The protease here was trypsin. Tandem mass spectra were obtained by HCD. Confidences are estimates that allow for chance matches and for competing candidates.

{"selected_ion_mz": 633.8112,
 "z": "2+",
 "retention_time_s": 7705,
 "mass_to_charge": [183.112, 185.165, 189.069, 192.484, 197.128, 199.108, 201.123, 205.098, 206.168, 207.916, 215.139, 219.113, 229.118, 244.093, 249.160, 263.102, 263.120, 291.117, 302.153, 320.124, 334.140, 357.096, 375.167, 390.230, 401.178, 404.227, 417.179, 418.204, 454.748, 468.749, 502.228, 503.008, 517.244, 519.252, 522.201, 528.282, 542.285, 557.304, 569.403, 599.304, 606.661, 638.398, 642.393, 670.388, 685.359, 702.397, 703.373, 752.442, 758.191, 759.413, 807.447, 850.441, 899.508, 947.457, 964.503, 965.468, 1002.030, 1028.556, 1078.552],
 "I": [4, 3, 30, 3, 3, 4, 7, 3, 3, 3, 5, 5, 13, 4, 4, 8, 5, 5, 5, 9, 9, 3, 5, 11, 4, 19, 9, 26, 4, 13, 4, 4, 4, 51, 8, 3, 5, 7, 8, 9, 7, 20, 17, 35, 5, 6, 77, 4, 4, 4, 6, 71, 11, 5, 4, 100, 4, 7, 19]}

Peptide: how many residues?
12 residues in total.

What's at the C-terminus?
Arginine (R).

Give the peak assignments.
y9 (965.468), y7 (703.373), y8 (850.441), y5 (519.252), b2 (189.069), y4 (418.204), y10 (1078.552), ID internal (229.118), DFA internal (334.140), b4 (417.179), DF internal (263.102), ID-CO internal (201.123), FA internal (219.113), b3 (302.153), y7-H2O (685.359), IT internal (215.139), y9-H2O (947.457), y5-NH3 (502.228), y4-NH3 (401.178), GAD internal (244.093), IT-H2O internal (197.128)

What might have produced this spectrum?
GMIDFAITGADR
Probability: 0.99

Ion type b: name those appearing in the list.
b2, b3 and b4.

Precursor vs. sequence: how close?
Since the calculated m/z is 633.8110, the error works out to +0.3 ppm.

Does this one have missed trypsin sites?
No missed sites.

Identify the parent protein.
Methylthioribose-1-phosphate isomerase (mtnA, Q8KBH1), residues 235 to 246.